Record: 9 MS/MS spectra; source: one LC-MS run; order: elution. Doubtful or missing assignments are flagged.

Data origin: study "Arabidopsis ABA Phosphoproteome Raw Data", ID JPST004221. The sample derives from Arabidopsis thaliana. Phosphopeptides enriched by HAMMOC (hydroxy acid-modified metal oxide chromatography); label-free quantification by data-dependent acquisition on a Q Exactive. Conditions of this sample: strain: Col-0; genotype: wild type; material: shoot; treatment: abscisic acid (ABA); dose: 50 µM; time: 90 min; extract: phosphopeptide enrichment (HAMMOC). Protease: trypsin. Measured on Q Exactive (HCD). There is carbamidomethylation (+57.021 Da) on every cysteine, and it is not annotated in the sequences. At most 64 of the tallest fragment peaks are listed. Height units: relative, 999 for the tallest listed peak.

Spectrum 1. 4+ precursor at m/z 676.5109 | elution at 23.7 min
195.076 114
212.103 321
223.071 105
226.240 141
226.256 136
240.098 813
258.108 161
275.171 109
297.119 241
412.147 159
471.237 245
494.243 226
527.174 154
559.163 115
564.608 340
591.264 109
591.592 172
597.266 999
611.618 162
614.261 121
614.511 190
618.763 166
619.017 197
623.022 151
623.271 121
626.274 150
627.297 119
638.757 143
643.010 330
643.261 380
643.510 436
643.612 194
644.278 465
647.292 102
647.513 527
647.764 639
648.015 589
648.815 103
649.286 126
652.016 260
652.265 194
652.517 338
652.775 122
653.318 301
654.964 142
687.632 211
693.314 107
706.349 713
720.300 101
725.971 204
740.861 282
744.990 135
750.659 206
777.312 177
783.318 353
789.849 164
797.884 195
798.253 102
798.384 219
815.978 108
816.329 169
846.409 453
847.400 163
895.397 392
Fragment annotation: 240.098 = b2-H2O, 258.108 = b2, 275.171 = y2, 297.119 = b3-H2O, 412.147 = b4-H2O, 471.237 = y12+++, 527.174 = b5-H2O, 597.266 = y15+++, 648.815 = y11-H2O++, 652.016 = precursor-H3PO4++++, 652.265 = precursor-H3PO4++++ isotope, 652.517 = precursor-H3PO4++++ 2nd isotope, 706.349 = y12++, 740.861 = y13-H3PO4++, 789.849 = y13++, 797.884 = y14-H3PO4++, 798.384 = y14-H3PO4++ isotope, 815.978 = y21+++, 846.409 = y15-H3PO4++, 895.397 = y15++
Shortlist: {"EQGDDDSS(ph)PNS(ph)PNDRTESSHLQK": "65%", "EQGDDDS(ph)SPNS(ph)PNDRTESSHLQK": "10%", "EQGDDDSS(ph)PNSPNDRTESS(ph)HLQK": "5%", "EQGDDDSS(ph)PNSPNDRTES(ph)SHLQK": "5%"}

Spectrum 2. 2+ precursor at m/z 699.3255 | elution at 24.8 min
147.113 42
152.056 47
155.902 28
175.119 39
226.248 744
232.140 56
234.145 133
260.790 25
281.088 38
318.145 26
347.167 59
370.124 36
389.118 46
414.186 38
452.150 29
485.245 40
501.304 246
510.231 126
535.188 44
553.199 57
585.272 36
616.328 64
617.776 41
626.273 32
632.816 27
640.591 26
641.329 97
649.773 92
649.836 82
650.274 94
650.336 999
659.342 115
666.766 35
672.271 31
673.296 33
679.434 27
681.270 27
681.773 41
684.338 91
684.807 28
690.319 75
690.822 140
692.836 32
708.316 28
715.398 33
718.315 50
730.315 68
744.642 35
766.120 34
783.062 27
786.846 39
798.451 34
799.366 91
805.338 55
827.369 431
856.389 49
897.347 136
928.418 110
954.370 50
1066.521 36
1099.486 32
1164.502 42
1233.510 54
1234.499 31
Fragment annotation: 147.113 = y1, 234.145 = y2, 501.304 = y5, 585.272 = b6-H3PO4, 616.328 = y6, 626.273 = b12++, 650.336 = precursor-H3PO4++, 684.338 = b7-H3PO4, 690.319 = precursor-H2O++, 715.398 = y7, 799.366 = b8-H3PO4, 856.389 = b9-H3PO4, 897.347 = b8, 954.370 = b9, 1066.521 = b11-H3PO4, 1164.502 = b11, 1234.499 = b12-NH3
Shortlist: {"S(ph)ASRNSVDGPLSK": "50%", "SASRNS(ph)VDGPLSK": "30%", "SAS(ph)RNSVDGPLSK": "20%"}

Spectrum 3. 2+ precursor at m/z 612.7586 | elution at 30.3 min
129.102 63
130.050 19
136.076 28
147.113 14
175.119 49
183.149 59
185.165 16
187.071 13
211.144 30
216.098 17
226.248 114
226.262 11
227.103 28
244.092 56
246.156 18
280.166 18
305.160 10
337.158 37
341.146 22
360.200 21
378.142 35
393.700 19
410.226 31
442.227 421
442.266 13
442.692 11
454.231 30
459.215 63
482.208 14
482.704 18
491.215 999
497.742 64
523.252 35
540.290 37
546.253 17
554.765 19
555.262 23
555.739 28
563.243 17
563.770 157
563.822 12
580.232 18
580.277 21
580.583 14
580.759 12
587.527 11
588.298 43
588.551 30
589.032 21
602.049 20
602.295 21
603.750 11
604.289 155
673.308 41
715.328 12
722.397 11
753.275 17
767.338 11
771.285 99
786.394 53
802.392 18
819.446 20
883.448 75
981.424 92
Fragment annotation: 175.119 = y1, 183.149 = internal-PI-CO, 187.071 = internal-GE, 211.144 = internal-PI, 216.098 = a3, 227.103 = internal-EP, 244.092 = b3, 246.156 = y2, 337.158 = y6-H3PO4++, 341.146 = b4, 360.200 = y3, 378.142 = internal-PIS(ph), 393.700 = y7-H3PO4++, 442.227 = y8-H3PO4++, 442.692 = y7++, 454.231 = b5, 459.215 = y8-CH4SO++, 482.208 = y8-H2O++, 482.704 = y8-NH3++, 491.215 = y8++, 523.252 = b6-H3PO4, 540.290 = y5-CH4SO, 555.739 = y9++, 563.770 = precursor-H3PO4++, 580.759 = precursor-CH4SO++, 603.750 = precursor-H2O++, 604.289 = y5, 673.308 = y6-H3PO4, 753.275 = y6-H2O, 767.338 = b8-H3PO4, 771.285 = y6, 786.394 = y7-H3PO4, 883.448 = y8-H3PO4, 981.424 = y8
Shortlist: {"GGEPIS(ph)PM(ox)NAR": "99%"}
Formula: C46H78N15O20PS
Precursor error: +1.7 ppm
Bond coverage: 8 of 10

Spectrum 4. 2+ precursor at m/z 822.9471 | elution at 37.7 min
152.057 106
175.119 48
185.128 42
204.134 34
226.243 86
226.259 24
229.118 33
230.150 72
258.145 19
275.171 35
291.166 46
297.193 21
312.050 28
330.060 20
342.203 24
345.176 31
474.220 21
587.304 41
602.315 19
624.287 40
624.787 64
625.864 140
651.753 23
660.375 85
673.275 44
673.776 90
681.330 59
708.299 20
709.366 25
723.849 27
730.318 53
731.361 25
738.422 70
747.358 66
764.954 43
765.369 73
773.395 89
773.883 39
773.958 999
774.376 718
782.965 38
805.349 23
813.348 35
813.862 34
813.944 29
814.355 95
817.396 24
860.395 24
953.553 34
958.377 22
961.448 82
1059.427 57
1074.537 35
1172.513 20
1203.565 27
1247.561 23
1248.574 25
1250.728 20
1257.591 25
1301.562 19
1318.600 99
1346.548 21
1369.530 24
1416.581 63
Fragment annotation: 175.119 = y1, 297.193 = b3-H3PO4, 625.864 = y11++, 660.375 = y12-H3PO4++, 709.366 = y12++, 773.958 = precursor-H3PO4++, 813.944 = precursor-H2O++, 953.553 = y8, 1250.728 = y11
Shortlist: {"VKS(ph)PVTPVSERPIR": "90%"}
Formula: C69H122N21O23P
Precursor error: +2.2 ppm
Bond coverage: 4 of 13

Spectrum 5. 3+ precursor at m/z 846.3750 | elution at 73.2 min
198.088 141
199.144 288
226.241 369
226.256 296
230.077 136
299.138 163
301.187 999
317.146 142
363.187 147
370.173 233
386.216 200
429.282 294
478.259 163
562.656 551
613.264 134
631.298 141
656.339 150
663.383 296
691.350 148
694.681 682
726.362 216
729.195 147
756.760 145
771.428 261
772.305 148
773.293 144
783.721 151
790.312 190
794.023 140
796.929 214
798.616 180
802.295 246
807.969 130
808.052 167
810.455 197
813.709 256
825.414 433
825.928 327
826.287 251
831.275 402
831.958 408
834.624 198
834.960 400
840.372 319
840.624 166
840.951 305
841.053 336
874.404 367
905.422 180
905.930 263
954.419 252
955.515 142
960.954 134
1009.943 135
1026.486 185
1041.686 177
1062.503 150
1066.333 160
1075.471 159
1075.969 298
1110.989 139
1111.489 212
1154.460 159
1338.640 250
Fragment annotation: 198.088 = b3-H2O, 230.077 = internal-DGG, 299.138 = b4-H2O, 301.187 = y3, 317.146 = b4, 370.173 = b5-H2O, 429.282 = y4, 613.264 = b7-NH3, 663.383 = y6, 726.362 = y14-H3PO4++, 772.305 = b8-H2O, 773.293 = b8-NH3, 790.312 = b8, 810.455 = y7, 813.709 = precursor-H3PO4+++, 825.414 = y16-H3PO4++, 840.372 = precursor-H2O+++, 874.404 = y16++, 905.422 = y17-H3PO4++, 905.930 = y17-H3PO4++ isotope, 954.419 = y17++, 1009.943 = y18-NH3++, 1026.486 = y19-H3PO4++, 1075.471 = y19++, 1075.969 = y19++ isotope, 1110.989 = y20++, 1111.489 = y20++ isotope, 1338.640 = y13-H3PO4
Shortlist: {"GTGTANQCPTIDGGS(ph)ETFSFKPGK": "55%", "GTGTANQCPTIDGGSET(ph)FSFKPGK": "30%"}

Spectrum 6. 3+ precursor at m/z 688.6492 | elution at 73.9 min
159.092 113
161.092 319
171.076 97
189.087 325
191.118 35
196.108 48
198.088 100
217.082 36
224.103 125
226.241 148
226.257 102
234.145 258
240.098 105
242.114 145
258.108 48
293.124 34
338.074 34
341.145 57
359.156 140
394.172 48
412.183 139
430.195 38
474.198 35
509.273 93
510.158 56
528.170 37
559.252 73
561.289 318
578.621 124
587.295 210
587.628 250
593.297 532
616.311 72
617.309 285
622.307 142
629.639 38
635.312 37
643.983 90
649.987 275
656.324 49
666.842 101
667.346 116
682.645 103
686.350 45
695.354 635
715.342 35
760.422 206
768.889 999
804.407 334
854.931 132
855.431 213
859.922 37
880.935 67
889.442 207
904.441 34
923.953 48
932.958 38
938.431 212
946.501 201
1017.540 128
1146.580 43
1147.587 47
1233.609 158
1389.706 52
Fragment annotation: 159.092 = imm W, 161.092 = a2, 171.076 = b2-H2O, 189.087 = b2, 217.082 = internal-SE, 234.145 = y2, 258.108 = b3-H3PO4, 338.074 = b3-H2O, 359.156 = b4-H3PO4, 430.195 = b5-H3PO4, 474.198 = internal-SEAW, 509.273 = y9++, 510.158 = b5-H2O, 528.170 = b5, 561.289 = y5, 617.309 = y11++, 666.842 = y12++, 667.346 = y12++ isotope, 682.645 = precursor-H2O+++, 686.350 = y13-H2O++, 695.354 = y13++, 760.422 = y7, 768.889 = y14++, 804.407 = y15++, 854.931 = y16++, 855.431 = y16++ isotope, 889.442 = y17-H3PO4++, 932.958 = y18-H3PO4++, 938.431 = y17++, 946.501 = y8, 1017.540 = y9, 1146.580 = y10, 1147.587 = y10 isotope, 1233.609 = y11, 1389.706 = y13
Shortlist: {"TSS(ph)TAFGVSEAWAKPTESK": "98%"}
Formula: C87H135N22O34P
Precursor error: +0.4 ppm
Bond coverage: 13 of 18

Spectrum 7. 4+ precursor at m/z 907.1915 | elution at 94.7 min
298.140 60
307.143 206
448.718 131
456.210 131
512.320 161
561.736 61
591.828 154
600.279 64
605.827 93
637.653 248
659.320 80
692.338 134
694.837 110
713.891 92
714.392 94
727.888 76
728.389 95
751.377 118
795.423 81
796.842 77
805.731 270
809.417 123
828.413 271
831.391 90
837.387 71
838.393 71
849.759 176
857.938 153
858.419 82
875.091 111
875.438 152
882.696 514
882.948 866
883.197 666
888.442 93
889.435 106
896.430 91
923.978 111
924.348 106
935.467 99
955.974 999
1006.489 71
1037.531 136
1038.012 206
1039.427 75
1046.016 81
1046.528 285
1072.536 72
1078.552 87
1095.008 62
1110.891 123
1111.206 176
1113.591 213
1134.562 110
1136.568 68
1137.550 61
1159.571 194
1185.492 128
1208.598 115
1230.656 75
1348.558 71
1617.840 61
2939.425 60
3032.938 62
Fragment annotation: 512.320 = b5, 605.827 = b13-H3PO4++, 637.653 = y18+++, 727.888 = b15-H3PO4++, 728.389 = b15-H3PO4++ isotope, 805.731 = y22+++, 809.417 = b16-H3PO4++, 828.413 = y15++, 857.938 = b17-H3PO4++, 882.696 = precursor-H3PO4++++, 882.948 = precursor-H3PO4++++ isotope, 883.197 = precursor-H3PO4++++ 2nd isotope, 923.978 = y18-CH4SO++, 935.467 = y8, 955.974 = y18++, 1072.536 = y9, 1113.591 = b12-H3PO4, 1159.571 = y21++, 1617.840 = b16-H3PO4
Shortlist: {"KNVAVS(ph)SLSSASPPFYPSAPSSNVVHGIQVSM(ox)ER": "25%", "KNVAVSSLSSAS(ph)PPFYPSAPSSNVVHGIQVSM(ox)ER": "25%", "KNVAVSS(ph)LSSASPPFYPSAPSSNVVHGIQVSM(ox)ER": "20%", "KNVAVSSLS(ph)SASPPFYPSAPSSNVVHGIQVSM(ox)ER": "10%"}

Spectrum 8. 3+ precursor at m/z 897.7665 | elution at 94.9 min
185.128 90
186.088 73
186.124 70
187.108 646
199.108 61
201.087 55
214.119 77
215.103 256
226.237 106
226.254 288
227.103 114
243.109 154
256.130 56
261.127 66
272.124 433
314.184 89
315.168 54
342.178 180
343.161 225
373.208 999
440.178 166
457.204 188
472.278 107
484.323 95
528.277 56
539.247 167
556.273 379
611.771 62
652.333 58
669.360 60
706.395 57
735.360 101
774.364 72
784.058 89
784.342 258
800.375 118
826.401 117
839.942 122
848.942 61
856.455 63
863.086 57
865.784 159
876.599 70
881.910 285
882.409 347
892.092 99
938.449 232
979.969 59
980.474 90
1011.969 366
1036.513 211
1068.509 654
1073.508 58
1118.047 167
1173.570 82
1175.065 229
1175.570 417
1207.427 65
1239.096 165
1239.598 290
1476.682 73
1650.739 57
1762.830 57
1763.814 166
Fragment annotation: 186.088 = internal-AN, 186.124 = internal-NV-CO, 187.108 = y3++, 199.108 = internal-PE-CO, 214.119 = internal-NV, 215.103 = b2, 227.103 = internal-PE, 243.109 = internal-GAN, 261.127 = internal-IM(ox), 272.124 = b3, 315.168 = a4, 342.178 = internal-VGAN, 343.161 = b4, 373.208 = y3, 440.178 = b5-NH3, 457.204 = b5, 472.278 = y4, 528.277 = a6, 539.247 = b6-NH3, 556.273 = b6, 652.333 = b7-NH3, 669.360 = b7, 774.364 = y14++, 826.401 = y23+++, 881.910 = y16++, 882.409 = y16++ isotope, 892.092 = precursor-NH3+++, 938.449 = y17++, 979.969 = y18-CH4SO++, 980.474 = y18-CH4SO++ isotope, 1011.969 = y18++, 1036.513 = y9, 1068.509 = y19++, 1118.047 = y20++, 1173.570 = y10, 1175.065 = y21++, 1175.570 = y21++ isotope, 1239.096 = y23++, 1239.598 = y23++ isotope, 1476.682 = y13
Shortlist: {"DVGANVIM(ox)ISQASSEHSVCFAVPEK": "99%"}
Formula: C114H183N31O40S2
Precursor error: +3.6 ppm
Bond coverage: 14 of 24

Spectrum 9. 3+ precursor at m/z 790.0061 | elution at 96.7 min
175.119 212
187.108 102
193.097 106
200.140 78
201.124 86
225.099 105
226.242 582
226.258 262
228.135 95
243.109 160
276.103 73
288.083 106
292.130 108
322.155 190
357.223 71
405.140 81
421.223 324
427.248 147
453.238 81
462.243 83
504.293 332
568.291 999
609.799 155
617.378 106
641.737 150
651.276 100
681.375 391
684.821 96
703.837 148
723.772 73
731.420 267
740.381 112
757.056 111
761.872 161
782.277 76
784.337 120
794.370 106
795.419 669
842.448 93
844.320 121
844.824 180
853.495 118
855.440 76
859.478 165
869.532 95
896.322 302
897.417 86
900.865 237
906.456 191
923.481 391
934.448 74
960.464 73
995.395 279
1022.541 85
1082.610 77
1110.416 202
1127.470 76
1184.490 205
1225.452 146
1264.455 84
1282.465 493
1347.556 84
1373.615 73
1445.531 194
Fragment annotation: 175.119 = y1, 200.140 = internal-NI-CO, 228.135 = internal-NI, 243.109 = internal-QN, 288.083 = internal-DDG, 292.130 = internal-YQ, 322.155 = y2, 357.223 = y3-CH4SO, 421.223 = y3, 462.243 = y7++, 504.293 = y4-CH4SO, 568.291 = y4, 617.378 = y5-CH4SO, 641.737 = b11++, 681.375 = y5, 731.420 = y6-CH4SO, 782.277 = b6, 784.337 = precursor-NH3+++, 795.419 = y6, 844.320 = b14++, 844.824 = b14++ isotope, 859.478 = y7-CH4SO, 896.322 = b7, 897.417 = b8-H3PO4, 900.865 = b15++, 906.456 = y7-NH3, 923.481 = y7, 995.395 = b8, 1022.541 = y8-CH4SO, 1110.416 = b9, 1127.470 = b10-H3PO4, 1184.490 = b11-H3PO4, 1225.452 = b10, 1264.455 = b11-H2O, 1282.465 = b11, 1347.556 = b12-H3PO4, 1373.615 = y11, 1445.531 = b12
Shortlist: {"(ac)-MES(ph)PKSNVDDGYQNIFVM(ox)R": "90%", "(ac)-MESPKS(ph)NVDDGYQNIFVM(ox)R": "10%"}
Formula: C97H151N26O37PS2
Precursor error: +2.2 ppm
Bond coverage: 13 of 18